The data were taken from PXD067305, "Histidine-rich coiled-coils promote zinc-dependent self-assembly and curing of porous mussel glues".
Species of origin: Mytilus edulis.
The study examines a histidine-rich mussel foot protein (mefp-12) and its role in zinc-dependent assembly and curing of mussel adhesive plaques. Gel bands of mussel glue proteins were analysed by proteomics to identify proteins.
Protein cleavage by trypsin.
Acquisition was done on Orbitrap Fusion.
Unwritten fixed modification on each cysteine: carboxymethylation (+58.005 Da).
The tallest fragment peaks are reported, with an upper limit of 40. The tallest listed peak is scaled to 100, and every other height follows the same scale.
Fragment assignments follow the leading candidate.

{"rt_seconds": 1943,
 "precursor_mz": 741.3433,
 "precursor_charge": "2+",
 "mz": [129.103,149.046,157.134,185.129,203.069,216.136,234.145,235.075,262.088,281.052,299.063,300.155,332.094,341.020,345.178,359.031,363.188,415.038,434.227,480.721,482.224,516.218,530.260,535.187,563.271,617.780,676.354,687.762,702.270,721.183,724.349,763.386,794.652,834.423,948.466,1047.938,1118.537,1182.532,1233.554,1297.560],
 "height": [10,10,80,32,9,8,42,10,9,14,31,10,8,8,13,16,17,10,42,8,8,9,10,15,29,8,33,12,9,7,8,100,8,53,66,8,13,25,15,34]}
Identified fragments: 234.145 y2 +SK; 363.188 y3 +E; 434.227 y4 +A; 563.271 y5 +E; 676.354 y6 +L; 763.386 y7 +S; 834.423 y8 +A; 948.466 y9 +N; 1182.532 y11 +SM[Oxidation]; 1297.560 y12 +D; 185.129 b2 +AL; 300.155 b3 +D; 129.103 y1-H2O; 216.136 y2-H2O; 345.178 y3-H2O; 1118.537 y11-CH4SO; 516.218 b5-H2O; 157.134 a2; 203.069 int(DS); 235.075 int(SM[Oxidation]); 262.088 int(M[Oxidation]N)
Peptide candidates:
  ALDSM[Oxidation]NASLEAESK (99%)
Modifications: oxidation on M5; Molecular formula: C59H100N16O26S; Calculated mass: 1480.6715 Da; Explained intensity: 75%; Backbone bonds with an ion: 10 of 13; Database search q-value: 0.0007; From protein: MYH6_7 (MEDL_36671, A0A8S3SYT5); Protein positions: 1570-1583; Protein's organism: Mytilus edulis; Measured neutral mass: 1480.672 Da